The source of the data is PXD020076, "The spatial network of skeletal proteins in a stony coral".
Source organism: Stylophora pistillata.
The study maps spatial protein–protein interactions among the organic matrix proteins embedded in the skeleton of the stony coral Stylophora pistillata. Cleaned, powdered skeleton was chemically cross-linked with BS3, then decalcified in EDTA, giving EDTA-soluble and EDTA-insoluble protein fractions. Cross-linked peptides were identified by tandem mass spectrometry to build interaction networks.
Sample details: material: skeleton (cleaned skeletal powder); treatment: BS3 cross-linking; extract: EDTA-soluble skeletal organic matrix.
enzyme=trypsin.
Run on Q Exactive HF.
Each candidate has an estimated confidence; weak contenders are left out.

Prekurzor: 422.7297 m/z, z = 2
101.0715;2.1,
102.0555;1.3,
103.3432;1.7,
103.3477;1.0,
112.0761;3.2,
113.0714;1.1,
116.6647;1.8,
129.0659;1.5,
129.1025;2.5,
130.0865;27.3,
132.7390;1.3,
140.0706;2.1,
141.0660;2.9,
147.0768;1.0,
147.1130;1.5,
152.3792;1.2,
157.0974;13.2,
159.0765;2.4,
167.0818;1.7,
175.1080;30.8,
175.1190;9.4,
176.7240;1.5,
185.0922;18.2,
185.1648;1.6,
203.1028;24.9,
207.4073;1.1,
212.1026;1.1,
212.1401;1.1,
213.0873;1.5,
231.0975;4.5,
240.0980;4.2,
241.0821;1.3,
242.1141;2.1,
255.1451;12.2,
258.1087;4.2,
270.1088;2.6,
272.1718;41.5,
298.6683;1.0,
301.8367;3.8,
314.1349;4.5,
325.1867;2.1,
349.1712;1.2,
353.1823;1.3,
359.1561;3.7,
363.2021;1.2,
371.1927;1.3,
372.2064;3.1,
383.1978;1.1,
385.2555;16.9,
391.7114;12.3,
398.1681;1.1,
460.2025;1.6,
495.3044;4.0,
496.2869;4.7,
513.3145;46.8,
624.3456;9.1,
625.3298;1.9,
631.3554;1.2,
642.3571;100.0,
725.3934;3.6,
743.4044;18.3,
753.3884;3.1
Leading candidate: TTEQIPR, near certain, 99%
Chemical formula: C35H61N11O13; Theoretical neutral mass: 843.4450 Da
Peak annotations:
101.0715	immonium Q
102.0555	immonium E
175.1080	a2
175.1190	y1
185.0922	b2-18
203.1028	b2
213.0873	int. TE-18
231.0975	int. TE
240.0980	int. EQ-18
255.1451	y2-17
258.1087	int. EQ
272.1718	y2
314.1349	b3-18
353.1823	int. EQI-18
359.1561	int. TEQ
363.2021	y6-18(2+)
371.1927	int. EQI
372.2064	y6(2+)
385.2555	y3
460.2025	b4
495.3044	y4-18
496.2869	y4-17
513.3145	y4
624.3456	y5-18
625.3298	y5-17
642.3571	y5
725.3934	y6-18
743.4044	y6